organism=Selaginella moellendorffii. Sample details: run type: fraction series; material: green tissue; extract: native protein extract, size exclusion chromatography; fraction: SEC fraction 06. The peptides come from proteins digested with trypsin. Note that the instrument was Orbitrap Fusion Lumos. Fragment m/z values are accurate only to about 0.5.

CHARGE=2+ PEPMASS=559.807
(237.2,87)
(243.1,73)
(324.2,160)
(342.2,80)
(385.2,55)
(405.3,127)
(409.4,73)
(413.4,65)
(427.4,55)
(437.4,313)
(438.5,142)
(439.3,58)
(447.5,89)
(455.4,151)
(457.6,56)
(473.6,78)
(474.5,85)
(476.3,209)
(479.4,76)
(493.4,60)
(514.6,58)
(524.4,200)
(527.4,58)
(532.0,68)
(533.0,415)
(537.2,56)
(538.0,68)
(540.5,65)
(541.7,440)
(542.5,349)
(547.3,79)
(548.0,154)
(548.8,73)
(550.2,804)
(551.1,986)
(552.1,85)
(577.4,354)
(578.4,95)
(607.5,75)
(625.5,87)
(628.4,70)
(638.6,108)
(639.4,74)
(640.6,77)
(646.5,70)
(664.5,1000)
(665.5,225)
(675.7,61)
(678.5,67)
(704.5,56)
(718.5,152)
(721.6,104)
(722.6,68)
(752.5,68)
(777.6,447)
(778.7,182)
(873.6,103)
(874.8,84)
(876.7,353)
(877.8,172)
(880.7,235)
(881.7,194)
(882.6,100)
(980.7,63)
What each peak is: [(243.1, "b2"), (324.2, "b3-H2O"), (342.2, "b3"), (405.3, "y3"), (427.4, "a4"), (437.4, "b4-H2O"), (455.4, "b4"), (476.3, "y4"), (524.4, "b5-H2O"), (551.1, "prec-H2O^2"), (577.4, "y5"), (578.4, "y5 iso1"), (625.5, "b6-H2O"), (646.5, "y6-H2O"), (664.5, "y6"), (665.5, "y6 iso1"), (777.6, "y7"), (778.7, "y7 iso1"), (876.7, "y8"), (877.8, "y8 iso1")]
Best match: EIVLSTATER
Probability correct: 0.99
Mods: none
Theoretical neutral mass: 1117.5979 Da
Share of listed intensity explained: 49%
Cleavages seen: 6 of 9
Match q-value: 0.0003
Measured neutral mass: 1117.599 Da
Order not shown by the fragments: E1-I2, T8-R10